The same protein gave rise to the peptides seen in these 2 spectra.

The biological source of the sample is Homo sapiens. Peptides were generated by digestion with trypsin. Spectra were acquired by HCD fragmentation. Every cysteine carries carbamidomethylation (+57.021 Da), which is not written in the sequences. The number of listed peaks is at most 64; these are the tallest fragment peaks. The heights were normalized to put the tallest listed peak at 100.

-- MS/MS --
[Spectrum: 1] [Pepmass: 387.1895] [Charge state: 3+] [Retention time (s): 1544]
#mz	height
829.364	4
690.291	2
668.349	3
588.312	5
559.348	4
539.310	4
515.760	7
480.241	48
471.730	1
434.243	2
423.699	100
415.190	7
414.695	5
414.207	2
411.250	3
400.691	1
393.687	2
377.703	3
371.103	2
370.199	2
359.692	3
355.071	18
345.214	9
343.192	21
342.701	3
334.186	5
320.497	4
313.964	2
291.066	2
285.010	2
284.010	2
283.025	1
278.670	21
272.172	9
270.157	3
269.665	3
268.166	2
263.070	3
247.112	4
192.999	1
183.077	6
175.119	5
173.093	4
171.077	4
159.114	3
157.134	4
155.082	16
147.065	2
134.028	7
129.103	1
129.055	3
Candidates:
* EALCEQ(+0.98)RPR (0.99)
Fragment ions:
173.093 a2+
175.119 y1+
183.077 b2-H2O+
272.172 y2+
320.497 y7+++
411.250 y3-NH3+
414.695 y6-H2O++
415.190 y6-NH3++
423.699 y6++
471.730 y7-NH3++
480.241 y7++
515.760 y8++
539.310 y4-H2O+
668.349 y5-H2O+
829.364 y6-NH3+

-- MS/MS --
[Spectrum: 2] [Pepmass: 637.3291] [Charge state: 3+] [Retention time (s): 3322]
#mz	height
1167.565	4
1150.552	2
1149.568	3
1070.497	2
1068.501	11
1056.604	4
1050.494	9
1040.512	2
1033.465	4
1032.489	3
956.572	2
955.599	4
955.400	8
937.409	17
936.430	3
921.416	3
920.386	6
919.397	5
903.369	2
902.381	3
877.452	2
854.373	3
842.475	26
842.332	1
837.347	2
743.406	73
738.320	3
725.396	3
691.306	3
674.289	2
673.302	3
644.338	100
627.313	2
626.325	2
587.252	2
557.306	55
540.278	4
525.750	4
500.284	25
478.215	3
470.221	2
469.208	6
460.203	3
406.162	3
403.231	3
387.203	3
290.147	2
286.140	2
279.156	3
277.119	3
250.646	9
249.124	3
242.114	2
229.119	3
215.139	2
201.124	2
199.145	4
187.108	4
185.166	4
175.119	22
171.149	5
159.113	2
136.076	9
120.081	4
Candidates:
* LN(+0.98)GFGNSYTLVVSGPLDR (0.99)
Fragment ions:
120.081 imm(F)
136.076 imm(Y)
159.113 int. VS-CO
171.149 int. VV-CO
175.119 y1+
187.108 int. VS
199.145 int. VV
201.124 a2+
215.139 int. TL
229.119 b2+
242.114 int. SGP
250.646 y4++
279.156 y5++
286.140 b3+
290.147 y2+
403.231 y3+
500.284 y4+
540.278 y5-NH3+
557.306 y5+
587.252 b6-NH3+
626.325 y6-H2O+
627.313 y6-NH3+
644.338 y6+
673.302 b7-H2O+
691.306 b7+
725.396 y7-H2O+
743.406 y7+
837.347 b8-NH3+
842.475 y8+
854.373 b8+
937.409 b9-H2O+
1040.512 a10+
1050.494 b10-H2O+
1056.604 y10+
1068.501 b10+
1149.568 b11-H2O+
1150.552 b11-NH3+
1167.565 b11+

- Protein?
  Protocadherin alpha-C2 (PCDHAC2, Q9Y5I4).

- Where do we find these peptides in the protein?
  EALCEQRPR (108-116), LNGFGNSYTLVVSGPLDR (412-429).

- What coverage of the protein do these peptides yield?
  27/1007 residues (3%).